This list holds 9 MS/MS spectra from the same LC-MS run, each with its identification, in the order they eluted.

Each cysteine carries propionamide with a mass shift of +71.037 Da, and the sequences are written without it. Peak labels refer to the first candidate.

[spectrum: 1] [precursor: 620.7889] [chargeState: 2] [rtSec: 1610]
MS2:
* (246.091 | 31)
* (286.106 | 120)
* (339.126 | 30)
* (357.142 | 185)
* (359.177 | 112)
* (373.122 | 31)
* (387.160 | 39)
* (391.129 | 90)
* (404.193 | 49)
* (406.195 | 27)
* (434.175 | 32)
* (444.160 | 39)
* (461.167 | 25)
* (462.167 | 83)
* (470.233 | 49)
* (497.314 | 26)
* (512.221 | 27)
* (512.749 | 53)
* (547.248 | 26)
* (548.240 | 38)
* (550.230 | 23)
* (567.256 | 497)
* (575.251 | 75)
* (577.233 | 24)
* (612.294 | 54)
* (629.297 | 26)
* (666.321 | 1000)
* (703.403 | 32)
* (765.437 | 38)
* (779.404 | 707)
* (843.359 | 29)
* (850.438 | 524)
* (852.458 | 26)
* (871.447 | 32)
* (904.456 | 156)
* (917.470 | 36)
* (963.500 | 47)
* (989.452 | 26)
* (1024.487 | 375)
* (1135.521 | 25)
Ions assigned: y3 +NDR at 404.193 | y4 +Y at 567.256 | y5 +V at 666.321 | y6 +I at 779.404 | y7 +A at 850.438 | y8 +C at 1024.487 | y8^2 at 512.749 | b3 +SEC at 391.129 | b4 +A at 462.167 | b5 +I at 575.251 | y3-NH3 at 387.160 | y4-NH3 at 550.230 | y9-H2O at 1135.521 | b3-H2O at 373.122 | b4-H2O at 444.160 | a4 at 434.175 | internal CA at 246.091 | internal CAI at 359.177
Candidates:
1. SECAIVYNDR (prob. 99%)

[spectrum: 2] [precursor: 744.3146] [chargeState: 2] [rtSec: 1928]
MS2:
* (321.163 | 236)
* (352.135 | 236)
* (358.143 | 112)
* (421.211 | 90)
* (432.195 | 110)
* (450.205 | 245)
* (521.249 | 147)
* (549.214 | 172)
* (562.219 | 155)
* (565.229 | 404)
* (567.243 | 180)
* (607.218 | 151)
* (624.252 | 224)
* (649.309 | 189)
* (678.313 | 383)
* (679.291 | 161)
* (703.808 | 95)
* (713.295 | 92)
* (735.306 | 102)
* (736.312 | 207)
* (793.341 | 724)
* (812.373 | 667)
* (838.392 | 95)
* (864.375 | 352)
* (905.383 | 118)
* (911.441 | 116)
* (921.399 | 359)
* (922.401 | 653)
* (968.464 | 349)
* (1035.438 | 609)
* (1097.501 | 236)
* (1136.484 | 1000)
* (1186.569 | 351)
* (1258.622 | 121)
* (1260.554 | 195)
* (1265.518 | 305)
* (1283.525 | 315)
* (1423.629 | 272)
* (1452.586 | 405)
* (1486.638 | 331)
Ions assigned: y2 +CK at 321.163 | y3 +E at 450.205 | y4 +D at 565.229 | y5 +I at 678.313 | y6 +D at 793.341 | y7 +A at 864.375 | y8 +G at 921.399 | y9 +N at 1035.438 | y10 +T at 1136.484 | y11 +M(ox) at 1283.525 | b3 +GFM(ox) at 352.135 | b6 +TNG at 624.252 | y3-H2O at 432.195 | y11-H2O at 1265.518 | b5-H2O at 549.214 | b6-NH3 at 607.218 | b9-H2O at 905.383 | precursor-H2O^2 at 735.306
Candidates:
1. GFM(ox)TNGADIDECK (prob. 99%)

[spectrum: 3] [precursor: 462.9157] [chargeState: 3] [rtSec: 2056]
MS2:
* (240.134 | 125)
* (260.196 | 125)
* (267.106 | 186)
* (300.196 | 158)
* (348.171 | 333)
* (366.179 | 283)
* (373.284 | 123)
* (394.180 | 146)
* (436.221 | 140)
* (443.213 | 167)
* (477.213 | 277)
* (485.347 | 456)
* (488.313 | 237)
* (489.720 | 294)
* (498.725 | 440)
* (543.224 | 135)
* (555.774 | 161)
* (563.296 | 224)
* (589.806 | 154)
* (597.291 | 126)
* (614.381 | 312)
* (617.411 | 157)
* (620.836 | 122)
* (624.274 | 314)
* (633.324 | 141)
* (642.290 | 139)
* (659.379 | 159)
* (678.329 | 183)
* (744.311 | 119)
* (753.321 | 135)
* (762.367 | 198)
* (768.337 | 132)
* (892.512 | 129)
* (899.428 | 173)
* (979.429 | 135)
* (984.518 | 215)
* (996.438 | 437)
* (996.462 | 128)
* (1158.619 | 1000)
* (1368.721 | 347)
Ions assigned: y2 +LK at 260.196 | y3 +I at 373.284 | y4 +D at 488.313 | y7 +FEK at 892.512 | y9 +HE at 1158.619 | b3 +EVH at 366.179 | b5 +EF at 642.290 | b7 +EK at 899.428 | y5-NH3^2 at 300.196 | y10-NH3^2 at 620.836 | b3-H2O at 348.171 | b4-H2O at 477.213 | b5-H2O at 624.274 | b6-H2O at 753.321 | b8-H2O at 996.438 | b8-H2O^2 at 498.725 | internal HEFE at 543.224
Candidates:
1. EVHEFEKDILK (prob. 99%)

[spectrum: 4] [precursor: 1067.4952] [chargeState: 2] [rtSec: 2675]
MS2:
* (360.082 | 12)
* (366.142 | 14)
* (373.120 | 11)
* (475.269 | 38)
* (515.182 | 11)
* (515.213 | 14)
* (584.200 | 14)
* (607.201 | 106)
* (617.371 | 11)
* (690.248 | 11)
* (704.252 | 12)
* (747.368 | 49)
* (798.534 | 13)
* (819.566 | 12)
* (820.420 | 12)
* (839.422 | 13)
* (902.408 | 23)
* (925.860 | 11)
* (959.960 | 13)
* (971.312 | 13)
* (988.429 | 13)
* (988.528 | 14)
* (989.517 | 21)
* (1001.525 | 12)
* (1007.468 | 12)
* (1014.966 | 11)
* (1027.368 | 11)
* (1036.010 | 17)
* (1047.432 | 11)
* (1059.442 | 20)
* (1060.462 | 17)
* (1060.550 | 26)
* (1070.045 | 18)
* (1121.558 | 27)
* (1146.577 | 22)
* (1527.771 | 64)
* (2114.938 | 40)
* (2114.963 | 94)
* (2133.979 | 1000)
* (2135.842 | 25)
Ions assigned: y4 at 475.269 | y7 +SAN at 747.368 | y10 +GLA at 988.528 | y12 +SA at 1146.577 | y17 at 1527.771 | b5 at 607.201 | b6 +P at 704.252 | y21-H2O^2 at 1014.966 | precursor at 2133.979
Candidates:
1. SEENM(ox)PGGGLSAGLASANSNVR (prob. 90%)

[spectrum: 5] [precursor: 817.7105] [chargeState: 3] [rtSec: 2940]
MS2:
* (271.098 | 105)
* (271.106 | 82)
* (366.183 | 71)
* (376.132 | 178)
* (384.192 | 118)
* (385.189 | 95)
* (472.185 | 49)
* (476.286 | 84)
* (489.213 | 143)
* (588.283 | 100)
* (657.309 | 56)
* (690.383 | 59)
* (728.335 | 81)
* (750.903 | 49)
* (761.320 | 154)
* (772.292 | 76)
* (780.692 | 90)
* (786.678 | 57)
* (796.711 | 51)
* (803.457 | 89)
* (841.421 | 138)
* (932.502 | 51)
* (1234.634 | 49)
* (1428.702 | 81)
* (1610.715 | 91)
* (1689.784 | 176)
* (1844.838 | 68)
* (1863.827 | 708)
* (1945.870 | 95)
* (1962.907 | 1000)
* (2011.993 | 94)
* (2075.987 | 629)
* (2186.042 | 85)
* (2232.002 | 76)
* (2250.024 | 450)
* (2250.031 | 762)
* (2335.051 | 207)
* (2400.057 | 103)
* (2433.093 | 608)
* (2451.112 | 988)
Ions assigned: y4 at 476.286 | y6 +DV at 690.383 | y7 +I at 803.457 | y8 +E at 932.502 | y11 +SNT at 1234.634 | y13 +GH at 1428.702 | y15 +NM(ox) at 1689.784 | y16 +C at 1863.827 | y17 +V at 1962.907 | y18 +I at 2075.987 | y19 +C at 2250.031 | b3 +NSC at 376.132 | b4 +I at 489.213 | b5 +V at 588.283 | y17-NH3 at 1945.870 | y18-CH4SO at 2011.993 | y19-CH4SO at 2186.042 | y19-H2O at 2232.002 | b4-NH3 at 472.185 | precursor at 2451.112
Candidates:
1. NSCIVCNM(ox)GHSNTEIDVTSLR (prob. 99%)

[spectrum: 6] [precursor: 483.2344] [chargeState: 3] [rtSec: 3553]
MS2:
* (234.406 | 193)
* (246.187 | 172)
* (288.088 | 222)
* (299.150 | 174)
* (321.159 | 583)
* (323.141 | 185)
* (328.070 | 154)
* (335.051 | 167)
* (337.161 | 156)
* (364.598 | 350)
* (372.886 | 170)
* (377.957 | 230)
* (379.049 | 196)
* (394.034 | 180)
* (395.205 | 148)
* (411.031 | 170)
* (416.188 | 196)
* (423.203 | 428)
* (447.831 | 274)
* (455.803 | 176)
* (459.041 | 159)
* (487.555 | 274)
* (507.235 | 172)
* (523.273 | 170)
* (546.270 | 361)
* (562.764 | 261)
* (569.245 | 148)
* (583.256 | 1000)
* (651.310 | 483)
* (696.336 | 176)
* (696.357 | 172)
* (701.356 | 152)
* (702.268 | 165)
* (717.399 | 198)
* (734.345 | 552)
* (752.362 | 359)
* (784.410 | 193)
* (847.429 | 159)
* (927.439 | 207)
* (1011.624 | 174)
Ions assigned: y2 +CK at 321.159 | y4 +FD at 583.256 | y5 +I at 696.336 | b4 at 423.203 | b6 +VE at 651.310 | b7 +T at 752.362 | b7-H2O at 734.345 | b8-H2O at 847.429 | a4 at 395.205
Candidates:
1. DLGHVETIFDCK (prob. 90%)

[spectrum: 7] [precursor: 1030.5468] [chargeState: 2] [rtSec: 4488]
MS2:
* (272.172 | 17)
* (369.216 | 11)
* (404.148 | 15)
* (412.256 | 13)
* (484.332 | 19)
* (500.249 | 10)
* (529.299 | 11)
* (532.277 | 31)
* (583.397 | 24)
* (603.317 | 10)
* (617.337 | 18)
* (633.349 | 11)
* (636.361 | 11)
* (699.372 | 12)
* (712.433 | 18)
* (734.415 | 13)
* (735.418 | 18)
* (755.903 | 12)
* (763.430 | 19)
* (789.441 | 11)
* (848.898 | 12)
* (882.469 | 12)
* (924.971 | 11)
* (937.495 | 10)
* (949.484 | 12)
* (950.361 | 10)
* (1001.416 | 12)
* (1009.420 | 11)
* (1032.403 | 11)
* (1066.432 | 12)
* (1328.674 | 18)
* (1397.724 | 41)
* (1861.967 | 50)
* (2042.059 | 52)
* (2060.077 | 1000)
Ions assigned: y2 +PR at 272.172 | y4 +LV at 484.332 | y5 +V at 583.397 | y6 +E at 712.433 | y12 at 1397.724 | y12^2 at 699.372 | y13^2 +L at 755.903 | y16 +YST at 1861.967 | b7 at 734.415 | b5-H2O at 532.277
Candidates:
1. VVYSTLAGEQYHEVLVPR (prob. 90%)

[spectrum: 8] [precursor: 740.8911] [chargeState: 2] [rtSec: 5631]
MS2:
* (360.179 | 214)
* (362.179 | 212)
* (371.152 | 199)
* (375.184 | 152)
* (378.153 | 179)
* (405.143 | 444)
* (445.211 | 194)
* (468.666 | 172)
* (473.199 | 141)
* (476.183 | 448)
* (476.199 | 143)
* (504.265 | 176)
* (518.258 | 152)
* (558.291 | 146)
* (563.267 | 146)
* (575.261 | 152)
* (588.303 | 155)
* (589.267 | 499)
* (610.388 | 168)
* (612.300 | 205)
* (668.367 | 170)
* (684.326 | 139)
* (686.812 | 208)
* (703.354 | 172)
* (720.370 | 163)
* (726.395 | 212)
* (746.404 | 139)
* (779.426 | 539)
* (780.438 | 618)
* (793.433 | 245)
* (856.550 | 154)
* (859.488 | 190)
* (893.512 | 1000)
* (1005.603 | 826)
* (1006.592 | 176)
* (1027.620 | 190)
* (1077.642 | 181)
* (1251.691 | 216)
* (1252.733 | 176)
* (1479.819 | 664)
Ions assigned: y7 at 779.426 | y9 +LL at 1005.603 | b3 +TEC at 405.143 | b4 +A at 476.183 | b5 +L at 589.267
Candidates:
1. TECALLGFVTDLK (prob. 90%)

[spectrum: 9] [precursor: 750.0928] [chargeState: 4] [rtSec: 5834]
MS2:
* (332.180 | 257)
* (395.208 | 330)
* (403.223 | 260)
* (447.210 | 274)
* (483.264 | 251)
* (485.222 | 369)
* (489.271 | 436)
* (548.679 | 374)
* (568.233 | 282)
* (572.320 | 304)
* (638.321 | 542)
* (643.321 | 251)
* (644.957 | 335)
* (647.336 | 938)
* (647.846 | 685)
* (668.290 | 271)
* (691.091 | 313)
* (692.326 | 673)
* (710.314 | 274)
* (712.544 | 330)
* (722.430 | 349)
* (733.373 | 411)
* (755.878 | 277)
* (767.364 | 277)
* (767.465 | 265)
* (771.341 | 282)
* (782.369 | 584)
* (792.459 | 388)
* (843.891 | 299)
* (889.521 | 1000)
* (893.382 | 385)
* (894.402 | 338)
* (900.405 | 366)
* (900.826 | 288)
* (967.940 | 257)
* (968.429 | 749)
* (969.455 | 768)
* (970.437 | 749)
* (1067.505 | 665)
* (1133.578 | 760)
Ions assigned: y8 at 969.455 | y8^2 at 485.222 | y13^2 at 755.878 | y15^2 +DC at 900.405 | b6 at 692.326 | b8 +FE at 968.429 | b9 +V at 1067.505 | y7-H2O at 894.402 | y11-NH3^2 at 638.321 | internal IFEV at 489.271
Candidates:
1. DGKDYIFEVMDCSMPLIGEHQVEDR (prob. 90%)

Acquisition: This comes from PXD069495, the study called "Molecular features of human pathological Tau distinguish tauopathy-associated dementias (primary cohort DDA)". Source species: Homo sapiens. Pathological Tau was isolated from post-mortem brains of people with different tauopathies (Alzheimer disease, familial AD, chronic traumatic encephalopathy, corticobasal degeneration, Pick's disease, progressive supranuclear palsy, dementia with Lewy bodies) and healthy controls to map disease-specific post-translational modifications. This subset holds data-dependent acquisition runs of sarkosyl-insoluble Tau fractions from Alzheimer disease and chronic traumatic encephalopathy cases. The sample: material: cerebral cortex; clinical group: Alzheimer disease; extract: sarkosyl-insoluble fraction. The digesting enzyme was trypsin. Mass spectrometer used: timsTOF Pro.